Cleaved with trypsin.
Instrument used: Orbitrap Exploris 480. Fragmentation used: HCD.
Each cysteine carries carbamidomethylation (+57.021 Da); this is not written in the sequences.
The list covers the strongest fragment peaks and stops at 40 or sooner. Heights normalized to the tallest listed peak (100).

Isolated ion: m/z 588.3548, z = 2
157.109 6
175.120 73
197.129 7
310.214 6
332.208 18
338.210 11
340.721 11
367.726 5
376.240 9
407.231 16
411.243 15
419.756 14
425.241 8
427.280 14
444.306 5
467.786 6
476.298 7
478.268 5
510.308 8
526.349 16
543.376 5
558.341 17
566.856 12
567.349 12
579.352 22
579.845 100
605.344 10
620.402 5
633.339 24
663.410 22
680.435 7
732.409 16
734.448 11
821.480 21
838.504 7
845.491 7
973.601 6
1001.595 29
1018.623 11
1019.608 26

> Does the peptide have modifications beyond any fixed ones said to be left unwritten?
Yep: cyclisation to pyroglutamate on the N-terminus.

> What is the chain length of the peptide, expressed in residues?
Peptide length = 10 residues.

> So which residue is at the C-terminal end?
The residue is arginine (R).

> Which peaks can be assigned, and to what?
{"175.120": "y1 +R", "444.306": "y3 +LR", "543.376": "y4 +V", "680.435": "y5 +H", "340.721": "y5++", "376.240": "y6++ +A", "838.504": "y7 +S", "419.756": "y7++", "476.298": "y8++ +I", "338.210": "b3 +(-17.03)-QLI", "425.241": "b4 +S", "633.339": "b6 +AH", "732.409": "b7 +V", "845.491": "b8 +L", "1001.595": "b9 +R", "157.109": "y1-H2O", "427.280": "y3-NH3", "526.349": "y4-NH3", "663.410": "y5-NH3", "332.208": "y5-NH3++", "734.448": "y6-NH3", "367.726": "y6-NH3++", "821.480": "y7-NH3", "411.243": "y7-NH3++", "467.786": "y8-NH3++", "407.231": "b4-H2O", "478.268": "b5-H2O", "197.129": "a2", "310.214": "a3", "605.344": "a6", "973.601": "a9", "579.352": "precursor-H2O++", "579.845": "precursor-NH3++"}

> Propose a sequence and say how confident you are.
#1 (-17.03)-QLISAHVLRR - 99%

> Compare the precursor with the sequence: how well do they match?
The calculated value is m/z 588.3540, and the resulting error is +1.3 ppm.

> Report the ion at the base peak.
At m/z 579.845 the ion is precursor-NH3++, which denotes the whole peptide after loss of ammonia.